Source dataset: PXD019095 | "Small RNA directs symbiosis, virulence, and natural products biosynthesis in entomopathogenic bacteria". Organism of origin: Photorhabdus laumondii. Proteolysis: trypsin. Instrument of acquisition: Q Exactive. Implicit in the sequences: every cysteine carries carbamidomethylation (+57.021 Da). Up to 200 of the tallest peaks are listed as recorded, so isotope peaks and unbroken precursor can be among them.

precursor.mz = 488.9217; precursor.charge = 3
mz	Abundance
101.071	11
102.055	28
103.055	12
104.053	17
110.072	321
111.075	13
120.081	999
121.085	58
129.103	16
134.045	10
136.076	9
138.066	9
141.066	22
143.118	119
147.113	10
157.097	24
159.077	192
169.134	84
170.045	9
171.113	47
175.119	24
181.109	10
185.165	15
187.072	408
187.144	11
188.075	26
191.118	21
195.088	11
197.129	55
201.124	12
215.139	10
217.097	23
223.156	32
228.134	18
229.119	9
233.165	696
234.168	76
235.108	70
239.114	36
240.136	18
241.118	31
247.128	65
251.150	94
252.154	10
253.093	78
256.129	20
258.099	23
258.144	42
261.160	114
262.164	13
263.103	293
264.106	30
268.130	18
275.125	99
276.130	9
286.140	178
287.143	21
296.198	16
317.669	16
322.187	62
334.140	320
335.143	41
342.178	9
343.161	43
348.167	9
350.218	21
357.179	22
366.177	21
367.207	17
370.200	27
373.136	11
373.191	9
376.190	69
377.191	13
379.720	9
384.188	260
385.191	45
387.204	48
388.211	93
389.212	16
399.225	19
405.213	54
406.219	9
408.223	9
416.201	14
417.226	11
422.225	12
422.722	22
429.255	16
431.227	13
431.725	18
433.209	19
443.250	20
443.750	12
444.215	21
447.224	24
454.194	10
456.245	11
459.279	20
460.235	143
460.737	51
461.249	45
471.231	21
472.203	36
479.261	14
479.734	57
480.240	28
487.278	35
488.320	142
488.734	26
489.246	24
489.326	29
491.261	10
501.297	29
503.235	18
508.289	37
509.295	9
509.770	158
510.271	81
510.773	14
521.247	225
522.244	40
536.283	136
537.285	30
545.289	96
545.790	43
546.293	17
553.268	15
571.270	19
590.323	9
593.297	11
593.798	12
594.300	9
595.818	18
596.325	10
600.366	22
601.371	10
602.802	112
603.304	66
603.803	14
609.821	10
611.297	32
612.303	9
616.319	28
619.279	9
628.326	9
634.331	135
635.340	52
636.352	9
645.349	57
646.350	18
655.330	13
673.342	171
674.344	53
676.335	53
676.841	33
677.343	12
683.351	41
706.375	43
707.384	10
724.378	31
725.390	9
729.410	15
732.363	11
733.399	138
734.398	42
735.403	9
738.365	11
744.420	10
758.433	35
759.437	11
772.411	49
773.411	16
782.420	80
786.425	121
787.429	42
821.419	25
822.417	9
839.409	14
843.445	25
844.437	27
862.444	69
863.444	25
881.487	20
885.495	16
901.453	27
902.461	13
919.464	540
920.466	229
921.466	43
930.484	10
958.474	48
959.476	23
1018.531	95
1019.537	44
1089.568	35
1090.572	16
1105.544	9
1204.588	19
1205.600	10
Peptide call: LFDAVGEVLHHID (confidence 0.99)
Calculated monoisotopic mass: 1463.7409 Da
Precursor error: +1.6 ppm
Explained intensity: 75%
From protein: Aminotransferase class III-fold pyridoxal phosphate-dependent enzyme (GPY51_20275, A0A6L9JP25)
Residues: 431-443
Precursor neutral mass: 1463.743 Da
Identified fragments:
102.055  E immonium
110.072  H immonium
111.075  H immonium isotope
120.081  F immonium
121.085  F immonium isotope
129.103  int. VG-CO
134.045  y1
143.118  int. AV-CO
157.097  int. VG
159.077  int. DA-CO
171.113  int. AV
187.072  int. DA
188.075  int. DA isotope
223.156  int. LH-CO
228.134  int. AVG
229.119  y2-H2O
233.165  a2
234.168  a2 isotope
235.108  int. FD-CO
247.128  y2
251.150  int. LH
252.154  int. LH isotope
261.160  b2
262.164  b2 isotope
263.103  int. FD
264.106  int. FD isotope
275.125  int. HH
276.130  int. HH isotope
286.140  int. DAV
287.143  int. DAV isotope
317.669  y5^2
334.140  int. FDA
335.143  int. FDA isotope
343.161  int. DAVG
350.218  int. VLH
357.179  int. AVGE
366.177  y3-H2O
367.207  y6^2
376.190  b3
377.191  b3 isotope
384.188  y3
385.191  y3 isotope
388.211  int. LHH
389.212  int. LHH isotope
399.225  int. GEVL
422.722  y7-H2O^2
431.725  y7^2
433.209  int. FDAV
447.224  b4
460.235  y8^2
460.737  y8^2 isotope
479.261  int. EVLH
487.278  int. VLHH
501.297  int. LHHI
503.235  y4-H2O
509.770  y9^2
510.271  y9^2 isotope
510.773  y9^2 2nd isotope
521.247  y4
522.244  y4 isotope
536.283  y10-H2O^2
545.289  y10^2
545.790  y10^2 isotope
546.293  y10^2 2nd isotope
593.798  y11-H2O^2
594.300  y11-H2O^2 isotope
602.802  y11^2
603.304  y11^2 isotope
603.803  y11^2 2nd isotope
609.821  b11^2
616.319  y5-H2O
634.331  y5
635.340  y5 isotope
636.352  y5 2nd isotope
676.335  y12^2
676.841  y12^2 isotope
677.343  y12^2 2nd isotope
732.363  b7
733.399  y6
734.398  y6 isotope
735.403  y6 2nd isotope
844.437  y7-H2O
862.444  y7
863.444  y7 isotope
901.453  y8-H2O
902.461  y8-H2O isotope
919.464  y8
920.466  y8 isotope
921.466  y8 2nd isotope
1018.531  y9
1019.537  y9 isotope
1089.568  y10
1090.572  y10 isotope
1204.588  y11
1205.600  y11 isotope